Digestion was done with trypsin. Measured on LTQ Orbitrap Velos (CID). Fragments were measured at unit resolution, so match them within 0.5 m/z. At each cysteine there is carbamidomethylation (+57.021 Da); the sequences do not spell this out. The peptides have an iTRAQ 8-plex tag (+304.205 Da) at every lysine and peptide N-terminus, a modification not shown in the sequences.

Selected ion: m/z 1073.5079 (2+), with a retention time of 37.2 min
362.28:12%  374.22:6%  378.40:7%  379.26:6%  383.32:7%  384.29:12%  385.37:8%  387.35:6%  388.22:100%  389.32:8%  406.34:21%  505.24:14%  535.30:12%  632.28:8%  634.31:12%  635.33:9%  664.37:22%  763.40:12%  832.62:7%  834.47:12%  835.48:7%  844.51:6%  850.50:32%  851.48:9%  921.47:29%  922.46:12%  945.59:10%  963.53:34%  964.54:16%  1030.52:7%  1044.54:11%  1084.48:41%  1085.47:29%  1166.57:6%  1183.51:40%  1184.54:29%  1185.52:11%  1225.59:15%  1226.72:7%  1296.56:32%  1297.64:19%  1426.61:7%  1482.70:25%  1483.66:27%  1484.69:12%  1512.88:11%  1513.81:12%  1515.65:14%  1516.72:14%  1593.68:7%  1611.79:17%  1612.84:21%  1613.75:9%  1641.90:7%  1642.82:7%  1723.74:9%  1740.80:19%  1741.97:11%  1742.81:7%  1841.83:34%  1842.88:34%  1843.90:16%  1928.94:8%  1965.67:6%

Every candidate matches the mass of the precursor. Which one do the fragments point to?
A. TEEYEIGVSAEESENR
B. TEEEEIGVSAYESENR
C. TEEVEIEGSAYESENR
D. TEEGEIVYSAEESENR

D, namely TEEGEIVYSAEESENR. A count of matched b and y ions gives 14 for A, 11 for B, 11 for C and 19 for D.

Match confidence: 0.99
Peak identities:
- 378.40: a1+
- 406.34: b1+
- 505.24: y4+
- 535.30: b2+
- 634.31: y5+
- 664.37: b3+
- 763.40: y6+
- 832.62: b5-H2O+
- 834.47: y7+
- 835.48: y7+ iso1
- 850.50: b5+
- 851.48: b5+ iso1
- 921.47: y8+
- 922.46: y8+ iso1
- 945.59: b6-H2O+
- 963.53: b6+
- 964.54: b6+ iso1
- 1044.54: b7-H2O+
- 1084.48: y9+
- 1085.47: y9+ iso1
- 1166.57: y10-NH3+
- 1183.51: y10+
- 1184.54: y10+ iso1
- 1225.59: b8+
- 1226.72: b8+ iso1
- 1296.56: y11+
- 1297.64: y11+ iso1
- 1482.70: y13+
- 1483.66: y13+ iso1
- 1512.88: b11+
- 1513.81: b11+ iso1
- 1593.68: y14-H2O+
- 1611.79: y14+
- 1612.84: y14+ iso1
- 1641.90: b12+
- 1642.82: b12+ iso1
- 1723.74: y15-NH3+
- 1740.80: y15+
- 1741.97: y15+ iso1